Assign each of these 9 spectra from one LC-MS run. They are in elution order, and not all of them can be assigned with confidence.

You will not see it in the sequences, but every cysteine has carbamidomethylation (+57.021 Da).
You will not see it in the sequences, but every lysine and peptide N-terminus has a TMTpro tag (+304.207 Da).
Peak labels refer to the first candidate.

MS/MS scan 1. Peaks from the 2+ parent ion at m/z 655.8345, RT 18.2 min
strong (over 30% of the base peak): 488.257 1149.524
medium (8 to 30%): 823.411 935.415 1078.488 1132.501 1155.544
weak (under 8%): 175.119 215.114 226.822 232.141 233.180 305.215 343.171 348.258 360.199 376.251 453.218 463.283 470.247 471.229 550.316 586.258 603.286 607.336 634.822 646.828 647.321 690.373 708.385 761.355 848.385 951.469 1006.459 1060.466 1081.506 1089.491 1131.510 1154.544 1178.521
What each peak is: y_1 +R 175.119, y_2 +G 232.141, y_3 +Q 360.199, y_4 +Q 488.257, y_5 +D 603.286, y_7 +GT 761.355, y_8 +S 848.385, y_9 +S 935.415, b_1 +A 376.251, b_2 +S 463.283, b_3 +S 550.316, b_4 +G 607.336, b_5 +T 708.385, b_6 +D 823.411, b_7 +Q 951.469, y_2-NH3 215.114, y_3-NH3 343.171, y_4-H2O 470.247, y_4-NH3 471.229, y_5-NH3 586.258, b_5-H2O 690.373, a_1 348.258, prec-H2O++ 646.828, prec-NH3++ 647.321, whole tag 305.215
Proposed sequence: ASSGTDQQGR
Conf.: very strong
Observed mass: 1309.654 Da; Order taken from the database: none

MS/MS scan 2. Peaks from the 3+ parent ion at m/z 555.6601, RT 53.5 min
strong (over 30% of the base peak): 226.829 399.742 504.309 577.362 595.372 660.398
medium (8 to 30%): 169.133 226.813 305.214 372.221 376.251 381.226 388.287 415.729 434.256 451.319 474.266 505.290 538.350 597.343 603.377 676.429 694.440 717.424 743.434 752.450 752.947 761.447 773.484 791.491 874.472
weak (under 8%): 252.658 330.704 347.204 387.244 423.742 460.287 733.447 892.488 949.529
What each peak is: no ion series assigned
Proposed sequence: none found
Observed mass: 1663.958 Da

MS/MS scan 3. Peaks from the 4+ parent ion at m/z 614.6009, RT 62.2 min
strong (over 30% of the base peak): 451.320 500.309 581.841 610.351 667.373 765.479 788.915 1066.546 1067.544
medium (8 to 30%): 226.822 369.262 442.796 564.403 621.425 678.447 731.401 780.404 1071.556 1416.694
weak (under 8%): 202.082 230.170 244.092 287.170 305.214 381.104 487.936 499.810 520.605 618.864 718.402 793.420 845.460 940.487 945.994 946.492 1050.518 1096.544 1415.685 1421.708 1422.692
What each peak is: y_1 +K 451.320, y_2 +I 564.403, y_3 +G 621.425, y_4 +G 678.447, y_5 +S 765.479, b_1++ +K 369.262, b_2++ +F 442.796, b_3++ +D 500.309, b_4++ +Y 581.841, b_5++ +G 610.351, b_6++ +N 667.373, b_7++ +Q 731.401, b_8++ +D 788.915, b_9++ +I 845.460, b_12++ +SGG 945.994, b_8-NH3++ 780.404, internal SGG 202.082, internal QD 244.092, whole tag 305.214, b_12++ isotope 946.492
Proposed sequence: KFDYGNQDISGGIK selected as M+1
Conf.: very strong
Observed mass: 2454.374 Da (M+1 peak); Order taken from the database: none

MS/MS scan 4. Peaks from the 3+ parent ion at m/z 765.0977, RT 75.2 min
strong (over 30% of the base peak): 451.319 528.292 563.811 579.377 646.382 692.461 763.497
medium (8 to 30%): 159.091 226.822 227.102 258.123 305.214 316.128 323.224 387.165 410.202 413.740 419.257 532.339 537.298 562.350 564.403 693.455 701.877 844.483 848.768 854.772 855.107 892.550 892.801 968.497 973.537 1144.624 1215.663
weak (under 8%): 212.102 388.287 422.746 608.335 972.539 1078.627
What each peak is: y_1 +K 451.319, y_2 +Q 579.377, y_3 +L 692.461, y_4 +A 763.497, y_6 +WQ(+0.98) 1078.627, b_1 +N 419.257, b_2 +I 532.339, b_3 +N 646.382, b_5 +PT 844.483, b_6 +Q 972.539, b_8 +TA 1144.624, b_9 +A 1215.663, y_2-NH3 562.350, internal NP 212.102, internal AW 258.123, internal WQ(+0.98) 316.128, internal AWQ(+0.98) 387.165, imm W 159.091, whole tag 305.214
Proposed sequence: NINPTQTAAWQ(+0.98)ALQK
Conf.: very strong
Observed mass: 2292.271 Da; Order taken from the database: P4-T5, T7-A8, W10-Q11

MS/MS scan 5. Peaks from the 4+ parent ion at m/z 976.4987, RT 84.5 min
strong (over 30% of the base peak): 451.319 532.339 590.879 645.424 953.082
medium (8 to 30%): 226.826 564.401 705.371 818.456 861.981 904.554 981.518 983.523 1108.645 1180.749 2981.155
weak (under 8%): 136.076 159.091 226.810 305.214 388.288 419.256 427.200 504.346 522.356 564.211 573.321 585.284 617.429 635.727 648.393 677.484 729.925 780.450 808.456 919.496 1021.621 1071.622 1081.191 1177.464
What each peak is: y_1 +K 451.319, y_2 +A 522.356, y_5 +PEK 1180.749, y_5++ 590.879, y_6++ +D 648.393, y_7++ +Y 729.925, y_8++ +T 780.450, y_9++ +Y 861.981, y_10++ +D 919.496, y_11++ +Q 983.523, b_1 +N 419.256, b_2 +L 532.339, b_3 +I 645.424, b_7 1071.622, a_2 504.346, a_3 617.429, internal PPTM 427.200, imm Y 136.076, imm W 159.091, whole tag 305.214
Proposed sequence: NLIPPTMW(+15.99)GYNDDVQDYTYDPEKAK selected as M+1
Conf.: strong
Alternative assignments: NLIPPTM(+15.99)WGYNDDVQDYTYDPEKAK selected as M+1, very weak
Observed mass: 3901.966 Da (M+1 peak); Order taken from the database: P4-M7, W8-V14, P21-K23

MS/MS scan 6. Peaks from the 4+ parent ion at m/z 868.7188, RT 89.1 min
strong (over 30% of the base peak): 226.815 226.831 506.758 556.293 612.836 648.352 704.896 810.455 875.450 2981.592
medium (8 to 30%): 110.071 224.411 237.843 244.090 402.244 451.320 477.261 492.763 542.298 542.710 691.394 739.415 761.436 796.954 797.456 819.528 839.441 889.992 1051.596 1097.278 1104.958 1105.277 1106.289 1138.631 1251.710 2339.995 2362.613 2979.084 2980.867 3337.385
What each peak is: y_4 402.244, y_7 +SHI 739.415, y_8 +A 810.455, y_10 +QL 1051.596, y_11 +S 1138.631, y_12 +L 1251.710, b_2 +GN(+0.98) 477.261, b_6 875.450, b_7++ +H 506.758, b_8++ +V 556.293, b_9++ +L 612.836, b_10++ +A 648.352, b_11++ +I 704.896, b_12++ +L 761.436, b_13++ +A 796.954, b_15++ +AD 889.992, internal DQ 244.090, imm H 110.071, b_13++ isotope 797.456
Proposed sequence: GN(+0.98)GVNQHVLAILAADQQADLSQLASHIGGLR
Conf.: strong
Observed mass: 3470.846 Da; Order taken from the database: G1-N2, G3-Q6, A14-D15, Q16-D19, Q22-L23, S25-I27, G28-R31

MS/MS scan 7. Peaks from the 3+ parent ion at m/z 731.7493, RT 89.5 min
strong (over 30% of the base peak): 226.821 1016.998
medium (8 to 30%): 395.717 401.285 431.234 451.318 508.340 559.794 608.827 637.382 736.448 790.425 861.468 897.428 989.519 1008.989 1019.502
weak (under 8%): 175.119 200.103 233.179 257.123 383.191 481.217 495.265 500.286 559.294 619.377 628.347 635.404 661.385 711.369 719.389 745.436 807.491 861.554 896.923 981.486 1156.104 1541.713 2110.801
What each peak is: y_1 +K 451.318, y_2 +G 508.340, y_3 +E 637.382, y_4 +V 736.448, y_5 +A 807.491, b_4 719.389, b_5 +A 790.425, b_6 +A 861.468, b_7 +Q 989.519, y_3-H2O 619.377
Proposed sequence: GLT(+27.99)DAAQQVVAAVEGK
Conf.: strong
Observed mass: 2192.226 Da; Order taken from the database: G1-D4, Q8-A11

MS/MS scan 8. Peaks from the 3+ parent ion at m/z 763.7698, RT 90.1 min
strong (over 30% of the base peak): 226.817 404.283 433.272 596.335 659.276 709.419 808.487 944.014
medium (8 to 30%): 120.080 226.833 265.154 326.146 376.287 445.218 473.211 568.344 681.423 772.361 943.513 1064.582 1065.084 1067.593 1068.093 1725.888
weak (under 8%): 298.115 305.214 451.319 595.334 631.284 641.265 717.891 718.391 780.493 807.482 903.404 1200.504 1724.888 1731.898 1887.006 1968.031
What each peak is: no ion series assigned
Proposed sequence: unidentified
Observed mass: 2288.288 Da

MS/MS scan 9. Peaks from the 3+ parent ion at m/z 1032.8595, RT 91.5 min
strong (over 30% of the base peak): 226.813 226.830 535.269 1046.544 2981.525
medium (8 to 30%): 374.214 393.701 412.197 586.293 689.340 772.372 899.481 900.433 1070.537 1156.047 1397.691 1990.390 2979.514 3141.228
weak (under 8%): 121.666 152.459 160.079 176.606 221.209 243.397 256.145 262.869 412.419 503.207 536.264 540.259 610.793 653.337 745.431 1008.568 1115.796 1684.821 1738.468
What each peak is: y_3 +AQR 374.214, y_5 +PD 586.293, y_6 +W 772.372, y_8 +GA 900.433, y_10 +GI 1070.537, y_13 +AQQ 1397.691, b_2 +DD 535.269, b_4 +PG 689.340, b_6 +PL 899.481, b_7 +F 1046.544, internal PWQ 412.197, internal PWQQ 540.259, internal PWQQL 653.337
Proposed sequence: DDPGPLFPWQQLAQQGIGAWPDAQR selected as M+1
Conf.: strong
Observed mass: 3095.557 Da (M+1 peak); Order taken from the database: D1-D2, P3-G4, P5-L6, P8-L12, A13-Q15, G16-I17, G18-A19, P21-D22, A23-R25

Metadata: Protein digestion was performed with trypsin. Which instrument? Orbitrap Fusion Lumos.